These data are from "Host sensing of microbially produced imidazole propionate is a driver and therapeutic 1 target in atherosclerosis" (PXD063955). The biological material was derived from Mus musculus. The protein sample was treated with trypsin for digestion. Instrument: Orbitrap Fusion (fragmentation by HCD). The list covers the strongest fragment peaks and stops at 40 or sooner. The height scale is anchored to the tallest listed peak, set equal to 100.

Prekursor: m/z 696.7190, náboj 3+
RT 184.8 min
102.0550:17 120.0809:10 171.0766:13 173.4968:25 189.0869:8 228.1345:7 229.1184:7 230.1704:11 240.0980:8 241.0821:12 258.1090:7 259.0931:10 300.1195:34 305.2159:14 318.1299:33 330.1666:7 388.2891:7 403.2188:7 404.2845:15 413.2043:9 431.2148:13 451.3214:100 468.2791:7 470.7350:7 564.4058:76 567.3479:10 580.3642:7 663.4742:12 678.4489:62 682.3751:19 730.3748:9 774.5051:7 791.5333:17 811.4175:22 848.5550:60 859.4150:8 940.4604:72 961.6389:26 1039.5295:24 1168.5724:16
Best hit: (tmtpro)-VYDEEVEEQVLK(tmtpro)
Confidence: 0.99
Other possibilities: none
Matched intensity: 56%
Bonds covered: 11 of 11
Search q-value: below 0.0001
Protein match: WASH complex subunit 2 (Washc2, Q6PGL7)
Order not shown by the fragments: none
Peak assignments: 451.3214: y1 | 564.4058: y2 | 940.4604: b5 | 1039.5295: b6 | 811.4175: b4 | 682.3751: b3 | 102.0550: immonium E | 791.5333: y4 | 1168.5724: b7 | 404.2845: b1 | 305.2159: tag ion | 663.4742: y3 | 241.0821: int(EE-H2O) | 567.3479: b2 | 259.0931: int(EE) | 240.0980: int(EQ-H2O) | 228.1345: int(QV) | 774.5051: y4-NH3 | 229.1184: int(EV) | 258.1090: int(EQ)